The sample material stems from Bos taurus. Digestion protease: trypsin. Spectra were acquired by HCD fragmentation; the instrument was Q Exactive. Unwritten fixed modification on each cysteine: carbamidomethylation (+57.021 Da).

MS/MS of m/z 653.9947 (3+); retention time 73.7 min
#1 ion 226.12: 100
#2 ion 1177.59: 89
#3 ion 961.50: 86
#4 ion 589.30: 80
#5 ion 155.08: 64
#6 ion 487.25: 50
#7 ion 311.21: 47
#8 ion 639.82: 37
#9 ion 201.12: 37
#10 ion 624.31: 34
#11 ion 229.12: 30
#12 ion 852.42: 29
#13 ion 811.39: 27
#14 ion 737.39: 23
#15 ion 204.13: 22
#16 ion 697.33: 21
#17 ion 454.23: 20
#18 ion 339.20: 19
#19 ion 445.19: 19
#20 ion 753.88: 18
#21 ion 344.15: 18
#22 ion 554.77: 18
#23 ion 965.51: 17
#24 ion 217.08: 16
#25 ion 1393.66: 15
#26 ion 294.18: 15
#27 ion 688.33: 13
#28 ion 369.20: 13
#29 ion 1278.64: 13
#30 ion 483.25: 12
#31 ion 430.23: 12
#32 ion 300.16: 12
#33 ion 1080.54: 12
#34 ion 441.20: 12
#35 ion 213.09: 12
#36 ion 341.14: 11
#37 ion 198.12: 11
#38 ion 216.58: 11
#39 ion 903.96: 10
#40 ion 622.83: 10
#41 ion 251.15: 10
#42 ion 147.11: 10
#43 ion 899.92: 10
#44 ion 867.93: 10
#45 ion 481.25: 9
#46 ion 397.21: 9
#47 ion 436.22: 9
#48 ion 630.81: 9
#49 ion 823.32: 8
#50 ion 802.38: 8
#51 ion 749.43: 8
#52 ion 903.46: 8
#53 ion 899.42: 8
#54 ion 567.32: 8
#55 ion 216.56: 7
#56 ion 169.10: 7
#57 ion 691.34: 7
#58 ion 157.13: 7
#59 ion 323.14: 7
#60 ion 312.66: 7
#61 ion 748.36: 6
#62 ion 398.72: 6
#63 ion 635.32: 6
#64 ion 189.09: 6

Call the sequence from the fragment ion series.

The precursor at m/z 653.9947, charge 3+, has a neutral mass of 1958.962 Da.

The y-ion series, read from the C-terminus, with a start of 19.018 (water plus a proton):
y1 147.11: +128.09 = K
y2 204.13: +57.02 = G
y4 430.23: +226.10 = maybe E + P; order not shown
y5 487.25: +57.02 = G
y6 624.31: +137.06 = H
y7 737.39: +113.08 = L/I
y8 852.42: +115.03 = D
y9 965.51: +113.09 = L/I
y10 1080.54: +115.03 = D
y11 1177.59: +97.05 = P
y12 1278.64: +101.05 = T
y13 1393.66: +115.02 = D
Mass difference, last y ion to MH+: 566.31 = a gap, not read here

b-ion series, N-terminus onward, starting at 1.007 (a proton):
b2 155.08: +154.07 = maybe G + P; order not shown
b3 226.12: +71.04 = A
b4 339.20: +113.08 = L/I
b5 454.23: +115.03 = D
b6 567.32: +113.09 = L/I

Reading, N- to C-terminus: [154.07]ALDLDTPDLDLHG[226.10]GK (unresolved stretches are given as masses). L stands for leucine or isoleucine, which have the same mass.

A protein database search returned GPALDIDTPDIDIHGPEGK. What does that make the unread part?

Gap 154.07 -> GP (154.074)
Gap 226.10 -> PE (226.095)
Calculated mass 1958.959 Da; observed 1958.962 Da.

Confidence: 99%
Fragment annotation:
mz,ion
147.11,y1
155.08,b2
169.10,internal PA
189.09,internal DT-CO
198.12,a3
201.12,internal LD-CO
204.13,y2
213.09,internal PD
217.08,internal DT
226.12,b3
229.12,internal LD
251.15,internal IH
300.16,internal ALD
311.21,a4
312.66,y6++
339.20,b4
341.14,internal GPEG
344.15,internal DID
369.20,y7++
397.21,internal PALD
430.23,y4
436.22,b5-H2O
441.20,internal PDID
445.19,internal DIDT
454.23,b5
483.25,y9++
487.25,y5
567.32,b6
589.30,y11++
624.31,y6
630.81,y12-H2O++
639.82,y12++
688.33,y13-H2O++
691.34,internal PDIDIH
697.33,y13++
737.39,y7
753.88,y14++
802.38,y15-H2O++
811.39,y15++
852.42,y8
867.93,y16++
903.46,y17++
903.96,y17++ isotope
965.51,y9
1080.54,y10
1177.59,y11
1278.64,y12
1393.66,y13